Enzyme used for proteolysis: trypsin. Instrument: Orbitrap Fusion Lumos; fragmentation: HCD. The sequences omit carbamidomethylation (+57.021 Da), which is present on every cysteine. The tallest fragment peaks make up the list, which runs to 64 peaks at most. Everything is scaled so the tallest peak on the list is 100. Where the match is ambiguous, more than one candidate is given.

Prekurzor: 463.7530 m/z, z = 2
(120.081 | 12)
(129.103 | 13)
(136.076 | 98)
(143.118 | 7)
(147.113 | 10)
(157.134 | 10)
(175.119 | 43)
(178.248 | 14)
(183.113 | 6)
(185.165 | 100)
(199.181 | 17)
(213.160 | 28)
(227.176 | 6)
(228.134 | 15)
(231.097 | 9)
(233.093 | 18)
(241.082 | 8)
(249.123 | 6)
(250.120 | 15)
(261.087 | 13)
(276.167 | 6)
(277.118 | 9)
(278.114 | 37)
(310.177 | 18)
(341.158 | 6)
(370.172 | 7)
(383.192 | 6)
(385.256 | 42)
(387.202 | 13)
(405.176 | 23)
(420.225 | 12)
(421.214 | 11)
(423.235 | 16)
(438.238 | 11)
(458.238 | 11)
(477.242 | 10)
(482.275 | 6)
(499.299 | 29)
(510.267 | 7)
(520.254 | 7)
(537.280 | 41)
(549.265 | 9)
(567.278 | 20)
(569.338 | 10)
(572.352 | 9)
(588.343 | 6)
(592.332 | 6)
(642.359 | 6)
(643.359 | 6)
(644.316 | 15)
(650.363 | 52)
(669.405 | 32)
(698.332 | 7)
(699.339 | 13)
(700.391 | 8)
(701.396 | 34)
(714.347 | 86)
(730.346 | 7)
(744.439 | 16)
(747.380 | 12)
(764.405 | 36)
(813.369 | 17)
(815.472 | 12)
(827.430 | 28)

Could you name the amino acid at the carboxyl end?
K (lysine).

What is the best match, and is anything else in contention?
{"VLFEQYK": "99%"}

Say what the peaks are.
- y1, 147.113
- y2, 310.177
- y3, 438.238
- y4, 567.278
- y5, 714.347
- y6, 827.430
- b2, 213.160
- y1-H2O, 129.103
- y3-H2O, 420.225
- y4-H2O, 549.265
- a2, 185.165
- FEQ internal, 405.176
- imm. F, 120.081
- imm. Y, 136.076
Probably co-isolated: YNINFTR/2 at m/z 464.24, with y1 175.119, y2 276.167, b2 278.114, y3 423.235, y4 537.280, y5 650.363, y6 764.405